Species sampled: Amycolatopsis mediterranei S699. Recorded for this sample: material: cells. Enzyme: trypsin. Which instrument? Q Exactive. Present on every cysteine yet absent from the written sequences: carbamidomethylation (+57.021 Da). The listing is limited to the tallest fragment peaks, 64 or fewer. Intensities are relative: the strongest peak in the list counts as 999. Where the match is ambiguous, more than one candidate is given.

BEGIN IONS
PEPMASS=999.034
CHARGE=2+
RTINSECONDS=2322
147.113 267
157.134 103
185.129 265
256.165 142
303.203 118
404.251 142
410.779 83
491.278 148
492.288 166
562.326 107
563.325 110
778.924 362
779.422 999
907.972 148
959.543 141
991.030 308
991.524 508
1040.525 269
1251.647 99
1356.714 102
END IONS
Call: ALAADGANAQRPLWASTGVK
Probability correct: 90%
Modified residues: none | Chemical formula: C87H141N27O27 | Bond coverage: 7 of 19 | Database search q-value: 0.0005 | From protein: Transaldolase (tal, A0A9R0NVB3) | Residues: 254-273 | Taxon: Amycolatopsis mediterranei | Order not shown by the fragments: A1-L2, A4-W14, G18-V19
Fragment ions:
ion	m/z
y1	147.113
y3	303.203
y4	404.251
y5	491.278
y6	562.326
b2	185.129
b3	256.165
a2	157.134